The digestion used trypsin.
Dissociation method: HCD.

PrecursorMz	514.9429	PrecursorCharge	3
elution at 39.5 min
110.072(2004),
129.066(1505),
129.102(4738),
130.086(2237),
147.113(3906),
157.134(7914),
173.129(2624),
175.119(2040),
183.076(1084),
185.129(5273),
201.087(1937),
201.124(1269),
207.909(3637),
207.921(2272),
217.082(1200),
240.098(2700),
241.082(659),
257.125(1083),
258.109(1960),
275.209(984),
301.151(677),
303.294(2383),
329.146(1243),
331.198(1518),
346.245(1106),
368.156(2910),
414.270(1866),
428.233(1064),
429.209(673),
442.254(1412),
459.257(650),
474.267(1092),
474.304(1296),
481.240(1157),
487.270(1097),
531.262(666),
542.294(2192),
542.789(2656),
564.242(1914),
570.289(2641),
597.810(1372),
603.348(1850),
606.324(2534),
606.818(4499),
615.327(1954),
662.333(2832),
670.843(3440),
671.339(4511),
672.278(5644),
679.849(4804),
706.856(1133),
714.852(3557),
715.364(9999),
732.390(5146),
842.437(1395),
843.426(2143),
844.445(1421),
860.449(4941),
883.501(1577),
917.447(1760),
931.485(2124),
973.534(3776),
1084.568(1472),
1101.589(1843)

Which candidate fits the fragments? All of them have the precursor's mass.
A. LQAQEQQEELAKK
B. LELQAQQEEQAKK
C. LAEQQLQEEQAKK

The answer is C, LAEQQLQEEQAKK. Totals of matched b and y ions: 7 for A, 8 for B and 15 for C.

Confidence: near certain
Peak assignments:
147.113  y1
275.209  y2
346.245  y3
474.304  y4
603.348  y5
732.390  y6
860.449  y7
973.534  y8
487.270  y8^2
1101.589  y9
615.327  y10^2
679.849  y11^2
715.364  y12^2
185.129  b2
570.289  b5
129.102  y1-H2O
130.086  y1-NH3
842.437  y7-H2O
843.426  y7-NH3
1084.568  y9-NH3
542.294  y9-H2O^2
542.789  y9-NH3^2
606.324  y10-H2O^2
606.818  y10-NH3^2
670.843  y11-H2O^2
671.339  y11-NH3^2
706.856  y12-NH3^2
157.134  a2
183.076  internal AE-H2O
201.087  internal AE
240.098  internal EQ-H2O
257.125  internal QQ
258.109  internal EQ
329.146  internal AEQ